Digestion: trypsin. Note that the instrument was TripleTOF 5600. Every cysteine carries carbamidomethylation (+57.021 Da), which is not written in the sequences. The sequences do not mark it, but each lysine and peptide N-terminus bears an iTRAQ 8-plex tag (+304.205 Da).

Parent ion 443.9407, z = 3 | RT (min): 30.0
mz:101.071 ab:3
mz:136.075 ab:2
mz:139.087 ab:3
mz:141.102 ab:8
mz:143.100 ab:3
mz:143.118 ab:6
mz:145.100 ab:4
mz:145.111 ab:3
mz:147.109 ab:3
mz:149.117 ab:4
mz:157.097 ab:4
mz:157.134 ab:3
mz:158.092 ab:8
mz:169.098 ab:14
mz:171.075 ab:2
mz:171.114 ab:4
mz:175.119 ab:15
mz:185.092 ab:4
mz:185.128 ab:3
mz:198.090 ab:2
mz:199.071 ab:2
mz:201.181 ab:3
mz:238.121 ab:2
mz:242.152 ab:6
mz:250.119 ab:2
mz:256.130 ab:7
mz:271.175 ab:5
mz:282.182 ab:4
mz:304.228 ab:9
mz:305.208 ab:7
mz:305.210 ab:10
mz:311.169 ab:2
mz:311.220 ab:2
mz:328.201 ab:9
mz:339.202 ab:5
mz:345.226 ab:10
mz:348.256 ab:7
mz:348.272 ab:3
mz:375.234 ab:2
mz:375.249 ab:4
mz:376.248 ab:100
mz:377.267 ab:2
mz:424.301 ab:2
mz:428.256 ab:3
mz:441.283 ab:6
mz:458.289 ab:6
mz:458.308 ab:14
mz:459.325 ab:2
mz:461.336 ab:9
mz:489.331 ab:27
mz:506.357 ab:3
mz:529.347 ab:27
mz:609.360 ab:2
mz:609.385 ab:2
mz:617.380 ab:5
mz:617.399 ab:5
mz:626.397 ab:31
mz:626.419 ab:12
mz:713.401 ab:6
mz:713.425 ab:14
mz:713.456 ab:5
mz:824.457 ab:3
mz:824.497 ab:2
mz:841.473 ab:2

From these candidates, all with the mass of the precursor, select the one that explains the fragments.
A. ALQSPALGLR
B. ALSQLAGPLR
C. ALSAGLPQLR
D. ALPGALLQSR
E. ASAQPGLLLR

ALQSPALGLR (A). Counting the matched b and y ions gives 10 for A, 5 for B, 5 for C, 4 for D and 2 for E.

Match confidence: 99%
Assignments: 101.071 = immonium Q | 141.102 = PA-CO internal | 143.118 = LG-CO internal | 157.097 = SP-CO internal | 157.134 = AL-CO internal | 158.092 = y1-NH3+ | 169.098 = PA internal | 171.114 = LG internal | 175.119 = y1+ | 185.092 = SP internal | 185.128 = AL internal | 256.130 = SPA internal | 271.175 = y2-NH3+ | 282.182 = PAL internal | 305.210 = tag ion | 328.201 = y3-NH3+ | 339.202 = PALG internal | 345.226 = y3+ | 348.256 = a1+ | 376.248 = b1+ | 441.283 = y4-NH3+ | 458.308 = y4+ | 461.336 = a2+ | 489.331 = b2+ | 529.347 = y5+ | 609.360 = y6-NH3+ | 617.399 = b3+ | 626.397 = y6+ | 713.425 = y7+ | 824.457 = y8-NH3+ | 841.473 = y8+